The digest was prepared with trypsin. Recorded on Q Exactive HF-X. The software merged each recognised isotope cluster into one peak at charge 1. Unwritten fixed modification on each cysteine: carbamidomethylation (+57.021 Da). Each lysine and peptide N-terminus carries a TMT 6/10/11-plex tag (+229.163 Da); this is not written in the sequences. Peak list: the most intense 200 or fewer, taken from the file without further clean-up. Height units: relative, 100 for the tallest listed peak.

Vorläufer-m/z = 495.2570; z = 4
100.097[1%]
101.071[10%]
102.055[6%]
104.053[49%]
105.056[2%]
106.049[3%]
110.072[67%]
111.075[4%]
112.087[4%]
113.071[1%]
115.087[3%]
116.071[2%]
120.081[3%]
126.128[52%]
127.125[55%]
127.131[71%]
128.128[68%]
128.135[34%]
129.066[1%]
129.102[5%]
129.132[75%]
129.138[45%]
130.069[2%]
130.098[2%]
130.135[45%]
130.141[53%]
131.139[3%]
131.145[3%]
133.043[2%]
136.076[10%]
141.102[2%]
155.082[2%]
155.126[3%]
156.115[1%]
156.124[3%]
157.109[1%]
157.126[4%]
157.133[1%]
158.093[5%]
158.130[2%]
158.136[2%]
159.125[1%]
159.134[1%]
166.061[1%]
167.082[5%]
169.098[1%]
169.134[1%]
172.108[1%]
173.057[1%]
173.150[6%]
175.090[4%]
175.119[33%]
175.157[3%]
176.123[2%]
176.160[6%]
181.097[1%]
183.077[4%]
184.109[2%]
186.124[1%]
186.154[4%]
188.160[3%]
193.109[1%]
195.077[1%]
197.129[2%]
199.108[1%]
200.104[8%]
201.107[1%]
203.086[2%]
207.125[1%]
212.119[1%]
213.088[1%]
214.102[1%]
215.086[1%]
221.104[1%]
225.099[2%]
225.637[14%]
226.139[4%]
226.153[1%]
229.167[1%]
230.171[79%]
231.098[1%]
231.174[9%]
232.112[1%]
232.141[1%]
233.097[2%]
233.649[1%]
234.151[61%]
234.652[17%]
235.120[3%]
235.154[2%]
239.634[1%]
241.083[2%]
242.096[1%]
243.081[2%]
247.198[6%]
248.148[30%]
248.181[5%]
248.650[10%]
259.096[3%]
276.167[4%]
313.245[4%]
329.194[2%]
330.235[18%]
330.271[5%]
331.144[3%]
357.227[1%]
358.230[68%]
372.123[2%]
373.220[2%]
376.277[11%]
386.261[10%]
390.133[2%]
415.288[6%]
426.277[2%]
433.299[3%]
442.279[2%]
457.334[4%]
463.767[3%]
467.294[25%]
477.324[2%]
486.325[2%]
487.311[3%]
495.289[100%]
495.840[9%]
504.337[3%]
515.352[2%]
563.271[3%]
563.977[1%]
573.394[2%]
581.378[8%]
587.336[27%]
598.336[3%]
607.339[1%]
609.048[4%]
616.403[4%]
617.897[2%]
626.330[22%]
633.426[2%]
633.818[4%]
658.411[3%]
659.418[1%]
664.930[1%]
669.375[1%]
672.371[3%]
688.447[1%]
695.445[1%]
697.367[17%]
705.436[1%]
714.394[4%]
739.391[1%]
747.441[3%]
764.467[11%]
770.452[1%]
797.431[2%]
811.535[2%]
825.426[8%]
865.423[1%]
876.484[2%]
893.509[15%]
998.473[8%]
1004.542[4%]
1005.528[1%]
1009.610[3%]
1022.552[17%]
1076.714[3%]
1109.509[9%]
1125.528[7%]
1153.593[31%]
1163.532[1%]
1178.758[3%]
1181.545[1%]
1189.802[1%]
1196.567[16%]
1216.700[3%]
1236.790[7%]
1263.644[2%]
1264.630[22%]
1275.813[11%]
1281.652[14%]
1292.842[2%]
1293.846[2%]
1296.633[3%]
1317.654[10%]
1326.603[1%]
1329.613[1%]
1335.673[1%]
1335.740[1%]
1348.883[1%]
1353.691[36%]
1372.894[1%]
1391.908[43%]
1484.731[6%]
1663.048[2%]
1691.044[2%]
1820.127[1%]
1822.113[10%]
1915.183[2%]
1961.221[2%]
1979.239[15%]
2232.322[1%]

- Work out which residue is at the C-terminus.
  Arginine, written R.

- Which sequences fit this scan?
  QHMAQMEEMKTR (very strong, 99%)

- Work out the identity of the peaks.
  {"101.07": "immonium Q", "102.06": "immonium E", "104.05": "immonium M", "105.06": "immonium M iso1", "110.07": "immonium H", "111.08": "immonium H iso1", "112.09": "immonium R-NH3", "126.13": "tag reporter", "127.13": "tag reporter", "127.13": "tag reporter", "128.13": "tag reporter", "128.14": "tag reporter", "129.13": "tag reporter", "129.14": "tag reporter", "130.14": "tag reporter", "130.14": "tag reporter", "131.14": "tag reporter", "131.15": "tag reporter", "157.11": "y1-H2O", "158.09": "y1-NH3", "172.11": "internal-AQ-CO", "175.09": "internal-MA-CO", "175.12": "y1", "176.12": "y1 iso1", "200.10": "internal-AQ", "201.11": "internal-AQ iso1", "203.09": "internal-MA", "230.17": "tag ion", "231.17": "tag ion iso1", "239.63": "b2-NH3++", "248.15": "b2++", "248.65": "b2++ iso1", "276.17": "y2", "330.24": "a1", "331.14": "internal-MAQ", "358.23": "b1", "372.12": "internal-MEE-H2O", "390.13": "internal-MEE", "467.29": "a2", "598.34": "a3", "616.40": "y3-NH3", "626.33": "b3", "633.43": "y3", "669.38": "a4", "697.37": "b4", "747.44": "y4-NH3", "764.47": "y4", "797.43": "a5", "825.43": "b5", "876.48": "y5-NH3", "893.51": "y5", "1004.54": "y6-H2O", "1005.53": "y6-NH3", "1022.55": "y6", "1153.59": "y7", "1263.64": "y8-H2O", "1264.63": "y8-NH3", "1281.65": "y8", "1335.67": "y9-NH3"}

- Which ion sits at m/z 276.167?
  That's y2 at m/z 276.167, in other words the last 2 residues (TR), charge 1+.